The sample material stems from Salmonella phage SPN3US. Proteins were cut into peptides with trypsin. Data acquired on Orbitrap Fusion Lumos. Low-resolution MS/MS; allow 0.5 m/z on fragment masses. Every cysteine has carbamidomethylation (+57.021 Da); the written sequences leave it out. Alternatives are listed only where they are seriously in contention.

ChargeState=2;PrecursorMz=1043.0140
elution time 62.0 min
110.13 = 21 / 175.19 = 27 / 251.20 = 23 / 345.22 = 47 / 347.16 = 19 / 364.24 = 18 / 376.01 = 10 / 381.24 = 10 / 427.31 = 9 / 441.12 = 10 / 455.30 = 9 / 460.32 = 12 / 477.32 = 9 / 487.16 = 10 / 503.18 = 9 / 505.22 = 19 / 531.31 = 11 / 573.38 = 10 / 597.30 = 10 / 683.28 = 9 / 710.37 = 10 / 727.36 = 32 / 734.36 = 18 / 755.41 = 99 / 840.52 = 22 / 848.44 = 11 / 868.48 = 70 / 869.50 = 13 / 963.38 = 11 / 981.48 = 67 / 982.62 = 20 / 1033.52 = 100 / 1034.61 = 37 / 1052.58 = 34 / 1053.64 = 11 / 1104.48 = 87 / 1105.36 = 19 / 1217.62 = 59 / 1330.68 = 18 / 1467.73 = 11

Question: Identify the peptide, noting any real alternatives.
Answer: SACGELHLIAPYNQADAVR (firm, 99%)

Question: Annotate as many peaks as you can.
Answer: Imm-H (110.13), y1 (175.19), y3 (345.22), b4 (376.01), y4 (460.32), a5 (477.32), b5-18 (487.16), b5 (505.22), y5 (531.31), a7 (727.36), y13^2+ (734.36), b7 (755.41), a8 (840.52), b8 (868.48), b8 M+1 (869.50), b9 (981.48), b9 M+1 (982.62), y9 (1033.52), y9 M+1 (1034.61), b10 (1052.58), b10 M+1 (1053.64), y10 (1104.48), y10 M+1 (1105.36), y11 (1217.62), y12 (1330.68), y13 (1467.73)

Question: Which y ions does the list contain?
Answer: y1, y3, y4, y5, y9, y10, y11, y12 and y13.